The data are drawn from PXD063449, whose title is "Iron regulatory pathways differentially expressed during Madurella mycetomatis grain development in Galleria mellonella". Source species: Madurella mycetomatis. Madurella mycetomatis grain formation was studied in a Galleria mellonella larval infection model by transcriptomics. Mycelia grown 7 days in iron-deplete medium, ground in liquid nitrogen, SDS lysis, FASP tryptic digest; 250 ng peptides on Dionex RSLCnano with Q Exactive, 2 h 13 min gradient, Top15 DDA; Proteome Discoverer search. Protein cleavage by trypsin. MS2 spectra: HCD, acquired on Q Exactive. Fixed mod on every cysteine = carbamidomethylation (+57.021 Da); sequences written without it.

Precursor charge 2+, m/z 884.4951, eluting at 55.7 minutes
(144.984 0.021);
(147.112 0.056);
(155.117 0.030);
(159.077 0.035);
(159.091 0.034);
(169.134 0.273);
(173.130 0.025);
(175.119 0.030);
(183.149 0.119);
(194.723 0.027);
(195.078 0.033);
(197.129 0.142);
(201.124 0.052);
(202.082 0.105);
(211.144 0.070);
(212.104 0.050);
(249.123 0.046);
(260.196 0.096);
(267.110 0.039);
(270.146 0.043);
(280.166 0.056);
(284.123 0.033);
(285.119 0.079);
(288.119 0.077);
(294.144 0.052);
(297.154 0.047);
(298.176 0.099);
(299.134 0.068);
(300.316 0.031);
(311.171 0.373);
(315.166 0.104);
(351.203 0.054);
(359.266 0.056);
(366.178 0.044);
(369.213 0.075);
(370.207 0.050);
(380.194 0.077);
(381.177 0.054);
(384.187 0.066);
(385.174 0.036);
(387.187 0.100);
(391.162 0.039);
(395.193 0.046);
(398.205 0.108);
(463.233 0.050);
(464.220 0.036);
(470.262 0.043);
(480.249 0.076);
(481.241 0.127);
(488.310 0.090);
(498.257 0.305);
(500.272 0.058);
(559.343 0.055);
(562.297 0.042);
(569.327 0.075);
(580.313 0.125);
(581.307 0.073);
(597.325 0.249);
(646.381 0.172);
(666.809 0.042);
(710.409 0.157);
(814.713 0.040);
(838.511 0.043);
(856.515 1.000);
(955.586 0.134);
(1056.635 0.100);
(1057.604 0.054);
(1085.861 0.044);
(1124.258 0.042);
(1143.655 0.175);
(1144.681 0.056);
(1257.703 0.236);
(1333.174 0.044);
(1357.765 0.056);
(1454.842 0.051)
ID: ISNPVNSTVPISAEVLK - near certain, 99%
Modified residues: none | Formula: C78H134N20O26 | Error: -1.2 ppm | Intensity explained: 57% | Bonds covered: 13 of 16 | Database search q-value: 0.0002 | Protein match: Malate dehydrogenase (MMYC01_208762, A0A175VPT8) | Protein positions: 118-134 | Protein's organism: Madurella mycetomatis | Termini: one end was not made by the enzyme | Residues the ladder does not order: I1-S2, P4-V5, P10-I11
Assigned peaks:
- y1+, 147.112
- y2+, 260.196
- y3+, 359.266
- y4+, 488.310
- y5+, 559.343
- y6+, 646.381
- y8+, 856.515
- y9+, 955.586
- y10+, 1056.635
- y11+, 1143.655
- y12+, 1257.703
- b2+, 201.124
- b3+, 315.166
- y8-H2O+, 838.511
- b3-H2O+, 297.154
- b4-NH3+, 395.193
- a2+, 173.130
- internal TVP-H2O, 280.166
- internal SAE, 288.119
- internal TVP, 298.176
- internal SNP, 299.134
- internal NPV, 311.171
- internal PISA, 369.213
- internal SAEV, 387.187
- internal SNPV, 398.205
- internal PISAE, 498.257
- internal PISAEV, 597.325